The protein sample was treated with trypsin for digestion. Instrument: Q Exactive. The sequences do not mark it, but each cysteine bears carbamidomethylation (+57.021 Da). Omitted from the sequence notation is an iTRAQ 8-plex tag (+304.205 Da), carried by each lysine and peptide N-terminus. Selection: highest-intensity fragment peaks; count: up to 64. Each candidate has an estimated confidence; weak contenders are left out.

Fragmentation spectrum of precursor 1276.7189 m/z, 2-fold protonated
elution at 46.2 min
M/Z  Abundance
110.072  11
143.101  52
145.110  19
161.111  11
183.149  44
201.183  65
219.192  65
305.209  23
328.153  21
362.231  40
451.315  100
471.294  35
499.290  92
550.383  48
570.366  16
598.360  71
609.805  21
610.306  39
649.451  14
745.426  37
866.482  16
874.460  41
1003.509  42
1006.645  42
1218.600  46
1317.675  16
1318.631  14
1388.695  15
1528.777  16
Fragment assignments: 451.315 (y1); 550.383 (y2); 649.451 (y3); 1006.645 (y6); 362.231 (b1); 499.290 (b2); 598.360 (b3); 745.426 (b4); 874.460 (b5); 1003.509 (b6); 1218.600 (b8); 1317.675 (b9); 1388.695 (b10); 471.294 (a2); 570.366 (a3); 110.072 (immonium H); 305.209 (intact tag)
Plausible peptides:
  GHVFEESQVAGTPIFVVK (prob. 99%)
Modified residues: only the fixed ones | Chemical formula: C104[13C]14H186N28[15N]2O32 | Monoisotopic mass: 2551.4260 Da | Precursor error: -1.1 ppm | Share of listed intensity explained: 64% | Bond coverage: 13 of 17 | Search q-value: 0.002 | From protein: Elongation factor 2 (Q8AY86) | Position in protein: 114-131 | Measured neutral mass: 2551.423 Da | Order not fixed by the main ion series: S7-Q8, G11-T12, P13-F15